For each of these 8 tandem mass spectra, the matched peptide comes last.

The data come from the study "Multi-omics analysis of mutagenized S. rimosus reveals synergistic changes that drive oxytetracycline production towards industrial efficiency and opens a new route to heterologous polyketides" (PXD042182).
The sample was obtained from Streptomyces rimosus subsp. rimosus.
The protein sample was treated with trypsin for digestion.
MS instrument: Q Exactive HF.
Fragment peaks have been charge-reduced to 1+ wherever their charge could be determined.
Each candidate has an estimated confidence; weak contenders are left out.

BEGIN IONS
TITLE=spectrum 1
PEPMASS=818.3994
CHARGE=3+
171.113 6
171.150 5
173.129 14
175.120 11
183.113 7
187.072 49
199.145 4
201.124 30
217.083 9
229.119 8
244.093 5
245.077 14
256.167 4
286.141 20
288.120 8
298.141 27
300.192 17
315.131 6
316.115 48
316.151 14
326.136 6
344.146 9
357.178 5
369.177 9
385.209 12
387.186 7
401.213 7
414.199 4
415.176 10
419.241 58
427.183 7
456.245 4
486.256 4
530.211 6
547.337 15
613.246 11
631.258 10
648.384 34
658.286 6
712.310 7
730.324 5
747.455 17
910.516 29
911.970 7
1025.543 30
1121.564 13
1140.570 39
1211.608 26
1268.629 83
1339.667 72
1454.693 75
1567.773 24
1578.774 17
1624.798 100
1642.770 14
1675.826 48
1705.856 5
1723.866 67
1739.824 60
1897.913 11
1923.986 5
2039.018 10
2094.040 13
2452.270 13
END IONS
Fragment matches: 171.11 [int GL], 171.15 [int VV-CO], 173.13 [int TV-CO], 175.12 [y1], 183.11 [int TV-H2O], 187.07 [b2], 199.15 [int VV], 201.12 [int TV], 217.08 [int DT], 229.12 [int EV], 244.09 [int DAG], 245.08 [int DE], 256.17 [int VVG], 286.14 [int GLD], 288.12 [a3], 298.14 [int VDT-H2O], 300.19 [int TVV], 315.13 [int DAGA], 316.12 [b3], 316.15 [int VDT], 326.14 [int DEV-H2O], 344.15 [int DEV], 357.18 [int GLDA], 385.21 [int VGLD], 419.24 [y3], 530.21 [b5], 547.34 [y4], 613.25 [b6-H2O], 631.26 [b6], 648.38 [y5], 712.31 [b7-H2O], 730.32 [b7], 747.46 [y6], 910.52 [y7], 911.97 [y17 2+], 1025.54 [y8], 1140.57 [y9], 1211.61 [y10], 1268.63 [y11], 1339.67 [y12], 1454.69 [y13], 1567.77 [y14], 1624.80 [y15], 1705.86 [y16-H2O], 1723.87 [y16], 1923.99 [y18], 2039.02 [y19]
Peptide candidates:
* ADEVDTVVGLDAGADDYVTKPFR | 99%
Explained intensity: 81% | Bond coverage: 20 of 22 | Neutral mass: 2452.176 Da | Residues whose order the peaks leave open: A1-D2, P21-F22

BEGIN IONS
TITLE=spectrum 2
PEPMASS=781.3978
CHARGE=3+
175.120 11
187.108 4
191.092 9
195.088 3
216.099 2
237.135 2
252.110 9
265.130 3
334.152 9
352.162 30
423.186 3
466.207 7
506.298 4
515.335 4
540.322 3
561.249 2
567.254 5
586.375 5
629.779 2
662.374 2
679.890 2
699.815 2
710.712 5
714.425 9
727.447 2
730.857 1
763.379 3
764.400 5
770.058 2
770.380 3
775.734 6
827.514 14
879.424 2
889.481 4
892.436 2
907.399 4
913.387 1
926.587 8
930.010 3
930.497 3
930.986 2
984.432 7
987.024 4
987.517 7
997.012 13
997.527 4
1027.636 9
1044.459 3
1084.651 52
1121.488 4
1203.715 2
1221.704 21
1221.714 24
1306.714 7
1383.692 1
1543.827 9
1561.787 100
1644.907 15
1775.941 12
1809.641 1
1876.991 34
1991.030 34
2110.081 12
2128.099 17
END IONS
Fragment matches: 175.12 [y1], 187.11 [a2], 195.09 [int HG], 216.10 [int NT], 237.14 [int VH], 252.11 [int HN], 334.15 [b3-H2O], 352.16 [b3], 466.21 [b4], 515.34 [y5], 561.25 [b11 2+], 567.25 [b5], 586.38 [y6], 629.78 [b12 2+], 679.89 [y13 2+], 699.82 [b14-H2O 2+], 714.43 [y7], 775.73 [precursor-NH3 3+], 827.51 [y8], 913.39 [b9], 926.59 [y9], 930.01 [y19-H2O 2+], 930.50 [y19-NH3 2+], 984.43 [b10], 987.02 [y20-H2O 2+], 987.52 [y20-NH3 2+], 1027.64 [y10], 1084.65 [y11], 1121.49 [b11], 1203.72 [y12-H2O], 1221.70 [y12], 1543.83 [y16], 1644.91 [y17], 1775.94 [y18], 1876.99 [y19], 1991.03 [y20], 2110.08 [y21-H2O], 2128.10 [y21]
Peptide candidates:
* DVHNTMTGGAHHGTVIQAGVIAR | 99%
Explained intensity: 64% | Bond coverage: 17 of 22 | Neutral mass: 2341.172 Da | Residues whose order the peaks leave open: D1-V2, G19-A22

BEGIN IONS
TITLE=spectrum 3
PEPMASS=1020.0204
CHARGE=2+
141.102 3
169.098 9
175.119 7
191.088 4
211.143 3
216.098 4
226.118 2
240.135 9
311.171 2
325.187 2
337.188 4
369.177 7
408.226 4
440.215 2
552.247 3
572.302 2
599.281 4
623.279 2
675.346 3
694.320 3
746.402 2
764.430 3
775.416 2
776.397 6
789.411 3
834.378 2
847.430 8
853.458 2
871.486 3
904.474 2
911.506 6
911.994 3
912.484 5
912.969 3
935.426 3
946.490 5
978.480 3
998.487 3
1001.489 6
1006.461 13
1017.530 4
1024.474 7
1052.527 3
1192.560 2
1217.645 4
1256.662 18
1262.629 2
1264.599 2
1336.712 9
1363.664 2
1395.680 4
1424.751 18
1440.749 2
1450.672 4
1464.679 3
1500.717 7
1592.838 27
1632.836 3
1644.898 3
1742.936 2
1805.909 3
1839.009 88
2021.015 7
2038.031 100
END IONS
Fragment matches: 216.10 [b2], 408.23 [b4-H2O], 599.28 [y5], 789.41 [b14 2+], 853.46 [b15 2+], 912.48 [y16 2+], 1262.63 [y11], 1363.66 [y12], 1440.75 [b13], 1500.72 [y13], 1805.91 [y16-H2O]
Peptide candidates:
* SQPLLHTAQHVLDHQSLD | 90%
Explained intensity: 8% | Bond coverage: 7 of 17 | Neutral mass: 2038.026 Da | Residues whose order the peaks leave open: S1-Q2, P3-L5, A8-D13, S16-D18

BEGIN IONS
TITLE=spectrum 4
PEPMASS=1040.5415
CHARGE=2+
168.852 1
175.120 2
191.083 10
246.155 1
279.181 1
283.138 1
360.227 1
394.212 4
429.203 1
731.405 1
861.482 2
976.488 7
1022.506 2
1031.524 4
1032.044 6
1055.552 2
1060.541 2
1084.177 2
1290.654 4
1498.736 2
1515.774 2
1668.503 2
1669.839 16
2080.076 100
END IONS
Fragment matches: 175.12 [y1], 246.16 [y2], 279.18 [b3-H2O], 283.14 [int PAN], 394.21 [b4-NH3], 861.48 [y9], 976.49 [y22 2+], 1031.52 [precursor-H2O 2+], 1032.04 [precursor-NH3 2+], 1290.65 [b15], 1498.74 [b17], 1515.77 [y17], 1669.84 [y19], 2080.08 [precursor]
Peptide candidates:
* KPANPGPGATEGAAAHAPAPAAR | 90%
Explained intensity: 87% | Bond coverage: 8 of 22 | Neutral mass: 2079.068 Da | Residues whose order the peaks leave open: P2-N4, P5-G6, P7-A14, H16-A17, P18-A21

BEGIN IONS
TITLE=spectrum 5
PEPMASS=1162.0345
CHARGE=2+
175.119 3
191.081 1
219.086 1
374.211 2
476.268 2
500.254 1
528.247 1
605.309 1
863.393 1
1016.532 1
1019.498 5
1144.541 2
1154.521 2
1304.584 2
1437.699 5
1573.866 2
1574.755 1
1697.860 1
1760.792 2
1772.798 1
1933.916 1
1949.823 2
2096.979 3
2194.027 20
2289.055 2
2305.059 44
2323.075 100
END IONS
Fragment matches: 175.12 [y1], 476.27 [y4], 528.25 [b5-H2O], 605.31 [y5], 1019.50 [y8], 1304.58 [b12], 1760.79 [y15-NH3], 1933.92 [y17], 2096.98 [y18], 2194.03 [y19], 2323.08 [precursor]
Peptide candidates:
* EPYGVWGGLTEDEREELMGR | 90%
Explained intensity: 67% | Bond coverage: 7 of 19 | Neutral mass: 2322.054 Da | Residues whose order the peaks leave open: G4-D12, E13-E15, L17-G19

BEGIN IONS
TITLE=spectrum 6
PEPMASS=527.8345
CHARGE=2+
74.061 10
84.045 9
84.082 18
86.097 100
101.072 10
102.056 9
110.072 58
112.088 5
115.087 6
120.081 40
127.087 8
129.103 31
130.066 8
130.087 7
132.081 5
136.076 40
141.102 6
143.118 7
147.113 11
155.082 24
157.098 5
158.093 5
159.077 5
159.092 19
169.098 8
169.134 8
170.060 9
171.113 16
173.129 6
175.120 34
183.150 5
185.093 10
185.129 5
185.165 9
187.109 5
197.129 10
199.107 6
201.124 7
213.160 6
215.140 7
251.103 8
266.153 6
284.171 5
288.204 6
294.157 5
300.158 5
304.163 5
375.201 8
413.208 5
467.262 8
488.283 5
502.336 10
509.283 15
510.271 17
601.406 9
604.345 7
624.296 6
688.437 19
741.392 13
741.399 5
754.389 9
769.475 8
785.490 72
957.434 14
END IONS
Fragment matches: 74.06 [imm(T)], 86.10 [imm(L/I)], 112.09 [imm(R-NH3)], 143.12 [a2], 158.09 [y1-NH3], 171.11 [b2], 175.12 [y1], 502.34 [y4], 601.41 [y5], 688.44 [y6], 785.49 [y7]
Peptide candidates:
* LGVPSVLITR | 99%
Explained intensity: 33% | Bond coverage: 6 of 9 | Neutral mass: 1053.654 Da | Residues whose order the peaks leave open: L1-G2, L7-T9

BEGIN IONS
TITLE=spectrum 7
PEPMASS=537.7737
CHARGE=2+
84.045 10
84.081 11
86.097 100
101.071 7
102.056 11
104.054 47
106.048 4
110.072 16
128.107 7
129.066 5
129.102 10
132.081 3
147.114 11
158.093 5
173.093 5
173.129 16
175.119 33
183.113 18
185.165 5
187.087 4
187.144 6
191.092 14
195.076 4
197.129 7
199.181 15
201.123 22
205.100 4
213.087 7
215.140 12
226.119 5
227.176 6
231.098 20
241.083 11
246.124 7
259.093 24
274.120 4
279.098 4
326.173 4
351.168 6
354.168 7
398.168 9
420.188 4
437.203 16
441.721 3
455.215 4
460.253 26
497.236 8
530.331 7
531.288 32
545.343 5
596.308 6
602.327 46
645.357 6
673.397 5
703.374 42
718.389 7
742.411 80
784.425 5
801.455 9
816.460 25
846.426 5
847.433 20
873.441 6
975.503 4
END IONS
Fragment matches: 84.05 [imm(E-H2O)], 86.10 [imm(L/I)], 101.07 [int AG-CO], 102.06 [a1], 129.07 [int AG], 158.09 [y1-NH3], 173.09 [int TA], 175.12 [y1], 187.14 [int LT-CO], 197.13 [int LT-H2O], 215.14 [int LT], 231.10 [a2], 241.08 [b2-H2O], 259.09 [b2], 354.17 [b3-H2O], 455.22 [b4-H2O], 460.25 [y4], 531.29 [y5], 602.33 [y6], 703.37 [y7], 816.46 [y8]
Peptide candidates:
* EELTAAGLDR | 99%
Explained intensity: 49% | Bond coverage: 6 of 9 | Neutral mass: 1073.533 Da | Residues whose order the peaks leave open: G7-D9

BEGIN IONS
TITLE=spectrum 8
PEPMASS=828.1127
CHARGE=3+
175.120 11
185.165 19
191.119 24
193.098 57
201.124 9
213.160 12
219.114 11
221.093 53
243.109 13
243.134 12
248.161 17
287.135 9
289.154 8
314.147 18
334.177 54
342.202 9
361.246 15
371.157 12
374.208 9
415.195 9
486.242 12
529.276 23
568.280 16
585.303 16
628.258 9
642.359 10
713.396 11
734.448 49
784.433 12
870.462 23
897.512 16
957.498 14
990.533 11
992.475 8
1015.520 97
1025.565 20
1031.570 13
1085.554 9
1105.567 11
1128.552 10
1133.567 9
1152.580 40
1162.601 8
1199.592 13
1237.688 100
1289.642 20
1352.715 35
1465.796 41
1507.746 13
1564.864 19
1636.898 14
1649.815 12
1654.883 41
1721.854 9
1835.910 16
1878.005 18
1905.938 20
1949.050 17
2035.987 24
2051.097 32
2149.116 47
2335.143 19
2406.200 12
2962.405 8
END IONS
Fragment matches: 185.17 [int IV-CO], 193.10 [a2], 201.12 [int VT], 213.16 [int IV], 221.09 [b2], 243.11 [int NQ], 248.16 [y2], 287.14 [int TAN], 314.15 [int ANQ], 334.18 [b3], 361.25 [y3], 374.21 [int PYL], 415.20 [int TANQ], 734.45 [y6], 897.51 [y7], 1237.69 [y10], 1352.72 [y11], 1465.80 [y12], 1564.86 [y13], 1878.01 [y16], 1949.05 [y17]
Peptide candidates:
* GYIVTANQAVIDPDKYPYLLTK | 99%
Explained intensity: 43% | Bond coverage: 12 of 21 | Neutral mass: 2481.316 Da | Residues whose order the peaks leave open: G1-Y2, V4-T5, N7-A9, P13-K15, P17-L19, T21-K22